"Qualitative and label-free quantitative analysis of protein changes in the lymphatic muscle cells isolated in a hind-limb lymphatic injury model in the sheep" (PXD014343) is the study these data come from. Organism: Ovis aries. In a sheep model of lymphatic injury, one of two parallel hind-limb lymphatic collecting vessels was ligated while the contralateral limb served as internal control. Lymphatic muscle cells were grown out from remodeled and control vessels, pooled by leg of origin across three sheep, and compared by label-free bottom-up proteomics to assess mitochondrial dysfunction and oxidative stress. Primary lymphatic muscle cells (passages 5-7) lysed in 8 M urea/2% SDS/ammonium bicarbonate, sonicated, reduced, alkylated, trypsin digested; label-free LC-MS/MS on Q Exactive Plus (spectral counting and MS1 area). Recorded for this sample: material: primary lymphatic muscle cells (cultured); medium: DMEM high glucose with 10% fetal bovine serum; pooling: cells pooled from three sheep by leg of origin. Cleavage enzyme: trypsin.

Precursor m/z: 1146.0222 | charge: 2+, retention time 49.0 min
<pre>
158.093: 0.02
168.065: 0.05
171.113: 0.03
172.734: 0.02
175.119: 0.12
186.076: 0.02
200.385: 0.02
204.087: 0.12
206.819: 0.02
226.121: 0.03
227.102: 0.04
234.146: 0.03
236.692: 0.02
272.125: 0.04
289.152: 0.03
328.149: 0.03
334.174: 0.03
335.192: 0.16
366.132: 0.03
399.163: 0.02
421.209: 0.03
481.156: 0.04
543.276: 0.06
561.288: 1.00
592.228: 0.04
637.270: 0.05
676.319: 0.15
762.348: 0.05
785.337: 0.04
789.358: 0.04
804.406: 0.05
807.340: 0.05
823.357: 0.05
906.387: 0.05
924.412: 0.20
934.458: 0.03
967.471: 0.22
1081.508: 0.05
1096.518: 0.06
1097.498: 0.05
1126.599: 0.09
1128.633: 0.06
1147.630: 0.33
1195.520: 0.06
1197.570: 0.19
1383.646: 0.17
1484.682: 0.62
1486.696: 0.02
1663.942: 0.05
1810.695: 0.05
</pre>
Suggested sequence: VAYSDDGVTWTEYKDPETSK - 0.99
Elemental formula: C101H147N23O38 | Theoretical neutral mass: 2290.0277 Da | Error: +0.9 ppm | Bond coverage: 13 of 19 | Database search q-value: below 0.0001 | Neutral mass: 2290.030 Da | Residues whose order the peaks leave open: V1-A2, D5-V8, P16-E17, S19-K20
Ion assignments:
  171.113 b2
  227.102 int PE
  234.146 y2
  272.125 int DGV
  328.149 int PET
  334.174 b3
  335.192 y3
  366.132 int YSD
  421.209 b4
  481.156 int YSDD
  543.276 y5-18
  561.288 y5
  676.319 y6
  804.406 y7
  807.340 b8
  967.471 y8
  1096.518 y9
  1195.520 b11
  1197.570 y10
  1383.646 y11
  1484.682 y12